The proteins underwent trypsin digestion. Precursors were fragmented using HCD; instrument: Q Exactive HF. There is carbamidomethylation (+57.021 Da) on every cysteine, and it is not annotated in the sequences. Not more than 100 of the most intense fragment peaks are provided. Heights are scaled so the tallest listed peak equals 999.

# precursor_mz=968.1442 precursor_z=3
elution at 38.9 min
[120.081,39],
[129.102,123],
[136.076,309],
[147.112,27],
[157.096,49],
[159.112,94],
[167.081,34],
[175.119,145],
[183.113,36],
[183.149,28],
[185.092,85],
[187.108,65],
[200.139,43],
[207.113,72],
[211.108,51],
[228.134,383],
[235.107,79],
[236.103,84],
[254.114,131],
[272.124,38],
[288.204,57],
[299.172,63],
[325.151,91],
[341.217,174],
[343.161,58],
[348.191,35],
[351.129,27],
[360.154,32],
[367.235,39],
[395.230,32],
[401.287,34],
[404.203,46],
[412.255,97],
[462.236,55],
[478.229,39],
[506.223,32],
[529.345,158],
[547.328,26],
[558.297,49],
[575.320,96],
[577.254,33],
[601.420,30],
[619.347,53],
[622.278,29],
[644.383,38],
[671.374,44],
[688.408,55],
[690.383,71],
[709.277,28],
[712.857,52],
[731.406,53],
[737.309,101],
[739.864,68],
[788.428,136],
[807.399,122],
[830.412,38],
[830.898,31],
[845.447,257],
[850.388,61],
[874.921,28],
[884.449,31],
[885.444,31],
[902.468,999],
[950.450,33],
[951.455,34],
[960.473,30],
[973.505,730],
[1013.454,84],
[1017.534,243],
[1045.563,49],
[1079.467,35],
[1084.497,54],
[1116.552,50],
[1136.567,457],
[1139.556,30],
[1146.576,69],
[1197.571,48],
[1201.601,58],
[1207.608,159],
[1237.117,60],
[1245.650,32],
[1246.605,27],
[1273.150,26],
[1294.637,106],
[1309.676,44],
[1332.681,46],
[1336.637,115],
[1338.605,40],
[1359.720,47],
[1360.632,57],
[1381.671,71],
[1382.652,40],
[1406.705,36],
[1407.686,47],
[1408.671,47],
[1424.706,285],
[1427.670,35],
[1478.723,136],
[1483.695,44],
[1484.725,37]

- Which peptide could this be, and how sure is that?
  1) LNLAYIKNDYTDPSSAYAGGGSDQIIR (99%)

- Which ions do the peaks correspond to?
  y9 902.468
y10 973.505
y11 1136.567
b2 228.134
immonium Y 136.076
b12 1424.706
y8 845.447
b3 341.217
y12 1207.608
y4 529.345
y1 175.119
y15 1478.723
y7 788.428
int PSS-18 254.114
y13 1294.637
b4 412.255
b5 575.320
int PS 185.092
int AY 235.107
int AY-28 207.113
y14 1381.671
y15^2 739.864
int NLA 299.172
int PSSA 343.161
y2 288.204
b6 688.408
int NLAY 462.236
y6 731.406
b12^2 712.857
b2-17 211.108
int PS-28 157.096
b5-17 558.297
b9 1045.563
b12-17 1407.686
b6-17 671.374
b11 1309.676
a2 200.139
int PSS 272.124
b12-18 1406.705
int LAY 348.191
int PS-18 167.081
y3 401.287
int PSSAY 506.223
b4-17 395.230
y9-17 885.444
b16-18^2 874.921
a5 547.328